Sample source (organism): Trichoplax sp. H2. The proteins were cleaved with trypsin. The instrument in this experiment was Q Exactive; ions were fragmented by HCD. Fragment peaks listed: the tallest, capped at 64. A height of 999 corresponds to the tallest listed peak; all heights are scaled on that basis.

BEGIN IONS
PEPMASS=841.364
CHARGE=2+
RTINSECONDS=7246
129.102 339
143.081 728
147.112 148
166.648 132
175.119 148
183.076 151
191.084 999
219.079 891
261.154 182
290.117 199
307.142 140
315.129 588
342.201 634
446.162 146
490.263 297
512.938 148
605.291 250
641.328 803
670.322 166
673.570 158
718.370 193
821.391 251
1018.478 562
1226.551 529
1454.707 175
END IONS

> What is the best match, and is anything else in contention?
SMAQDMGNELDTQNK
Confidence in the match: high
Other contenders: none found

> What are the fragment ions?
147.11 is y1 | 261.15 is y2 | 490.26 is y4 | 605.29 is y5 | 718.37 is y6 | 1018.48 is y9 | 219.08 is b2 | 290.12 is b3 | 129.10 is y1-H2O | 191.08 is a2 | 315.13 is AQD internal

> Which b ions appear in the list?
b2 and b3.

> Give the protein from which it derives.
Synaptosomal-associated protein (TRIADDRAFT_63490, B3RKY2, Trichoplax adhaerens), residues 164 to 178.

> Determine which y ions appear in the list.
y1, y2, y4, y5, y6 and y9.